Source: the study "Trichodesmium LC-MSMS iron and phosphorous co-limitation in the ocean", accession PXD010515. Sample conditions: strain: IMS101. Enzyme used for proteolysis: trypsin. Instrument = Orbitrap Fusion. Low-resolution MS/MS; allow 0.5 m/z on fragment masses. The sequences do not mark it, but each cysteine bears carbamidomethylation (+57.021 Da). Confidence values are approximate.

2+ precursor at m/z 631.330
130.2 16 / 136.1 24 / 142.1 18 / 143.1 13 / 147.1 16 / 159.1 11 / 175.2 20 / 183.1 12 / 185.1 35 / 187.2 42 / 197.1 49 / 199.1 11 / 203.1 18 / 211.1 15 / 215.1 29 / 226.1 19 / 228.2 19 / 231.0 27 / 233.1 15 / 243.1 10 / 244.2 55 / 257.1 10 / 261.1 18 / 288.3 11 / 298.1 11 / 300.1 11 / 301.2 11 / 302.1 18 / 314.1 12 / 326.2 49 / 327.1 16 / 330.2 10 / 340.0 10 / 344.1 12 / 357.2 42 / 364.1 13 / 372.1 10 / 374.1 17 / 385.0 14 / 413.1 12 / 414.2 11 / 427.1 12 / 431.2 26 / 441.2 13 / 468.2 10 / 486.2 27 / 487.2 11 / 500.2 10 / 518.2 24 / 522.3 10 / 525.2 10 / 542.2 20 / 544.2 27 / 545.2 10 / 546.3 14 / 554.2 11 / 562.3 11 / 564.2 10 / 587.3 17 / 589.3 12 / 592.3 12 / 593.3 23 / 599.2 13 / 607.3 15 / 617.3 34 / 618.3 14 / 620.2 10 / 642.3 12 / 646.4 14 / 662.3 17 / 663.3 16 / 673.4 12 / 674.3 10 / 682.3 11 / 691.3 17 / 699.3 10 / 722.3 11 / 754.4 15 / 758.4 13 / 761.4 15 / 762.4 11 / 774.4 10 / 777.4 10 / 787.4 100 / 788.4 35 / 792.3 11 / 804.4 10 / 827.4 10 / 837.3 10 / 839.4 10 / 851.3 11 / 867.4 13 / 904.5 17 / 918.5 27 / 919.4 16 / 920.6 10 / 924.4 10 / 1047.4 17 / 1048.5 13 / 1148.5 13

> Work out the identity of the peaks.
147.1 -> y1 +K | 244.2 -> y2 +P | 357.2 -> y3 +L | 486.2 -> y4 +E | 617.3 -> y5 +M | 787.4 -> y7 +GL | 918.5 -> y8 +M | 1047.4 -> y9 +E | 1148.5 -> y10 +T | 215.1 -> b2 +LT | 344.1 -> b3 +E | 226.1 -> y2-H2O | 468.2 -> y4-H2O | 197.1 -> b2-H2O | 326.2 -> b3-H2O | 758.4 -> b7-H2O | 187.2 -> a2 | 487.2 -> y4 M+1 | 618.3 -> y5 M+1 | 788.4 -> y7 M+1 | 919.4 -> y8 M+1 | 1048.5 -> y9 M+1

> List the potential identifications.
LTEMGLMELPK, 99%